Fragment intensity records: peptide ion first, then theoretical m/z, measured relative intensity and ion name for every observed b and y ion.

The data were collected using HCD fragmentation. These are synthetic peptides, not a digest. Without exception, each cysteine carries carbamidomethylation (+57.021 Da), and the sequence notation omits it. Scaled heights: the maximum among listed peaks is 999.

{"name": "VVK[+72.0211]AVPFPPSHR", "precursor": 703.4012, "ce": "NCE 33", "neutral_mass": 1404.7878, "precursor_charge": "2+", "mz": [175.119,199.144,312.178,399.260,468.756,470.297,496.263,569.366,593.315,740.384,837.437,936.505,1007.542,1207.658], "intensity": [87,16,10,240,12,214,27,30,130,21,999,133,215,58], "ion": ["y(1)","b(2)","y(2)","b(3)","y(8)^2","b(4)","y(4)","b(5)","y(5)","y(6)","y(7)","y(8)","y(9)","y(10)"]}

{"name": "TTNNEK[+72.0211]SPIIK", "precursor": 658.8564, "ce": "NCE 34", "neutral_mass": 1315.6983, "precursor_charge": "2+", "mz": [147.113,203.103,260.197,317.146,373.281,431.188,470.334,529.262,557.366,560.231,757.482,886.524,1000.567,1114.610], "intensity": [756,303,762,31,74,84,999,58,791,86,721,441,520,571], "ion": ["y(1)","b(2)","y(2)","b(3)","y(3)","b(4)","y(4)","b(9)^2","y(5)","b(5)","y(6)","y(7)","y(8)","y(9)"]}

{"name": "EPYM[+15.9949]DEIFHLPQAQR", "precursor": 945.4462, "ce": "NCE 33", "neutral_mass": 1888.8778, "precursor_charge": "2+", "mz": [175.119,303.178,599.326,712.410,849.469,858.390,996.537,1109.621,1291.566,1353.691], "intensity": [694,97,999,269,310,134,395,126,103,124], "ion": ["y(1)","y(2)","y(5)","y(6)","y(7)","b(14)^2","y(8)","y(9)","b(10)","y(11)"]}

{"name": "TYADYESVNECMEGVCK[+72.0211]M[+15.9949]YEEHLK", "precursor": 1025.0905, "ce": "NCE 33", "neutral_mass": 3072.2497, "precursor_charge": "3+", "mz": [147.113,260.197,265.118,336.155,397.256,451.182,526.298,655.341,818.404,965.440,1165.556,1172.474], "intensity": [253,134,999,184,153,280,139,132,245,251,112,151], "ion": ["y(1)","y(2)","b(2)","b(3)","y(3)","b(4)","y(4)","y(5)","y(6)","y(7)","y(8)","b(10)"]}

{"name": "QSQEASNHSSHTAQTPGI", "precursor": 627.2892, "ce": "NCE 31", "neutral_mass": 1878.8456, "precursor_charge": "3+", "mz": [132.102,189.123,216.098,286.176,344.156,387.224,441.689,473.199,544.236,568.278,597.250,647.774,683.293,704.334,745.311,747.322,768.856,797.846,832.885,846.372,874.883,876.401,969.402,998.490,1056.434,1294.541,1407.661], "intensity": [96,60,67,999,12,88,2,13,25,4,23,46,92,13,13,82,3,19,3,5,11,13,5,2,3,8,3], "ion": ["y(1)","y(2)","b(2)","y(3)","b(3)","y(4)","b(8)^2","b(4)","b(5)","y(11)^2","b(11)^2","b(12)^2","b(13)^2","y(14)^2","b(7)","b(14)^2","y(15)^2","b(15)^2","y(16)^2","b(16)^2","b(17)^2","y(17)^2","b(9)","y(10)","b(10)","b(12)","y(14)"]}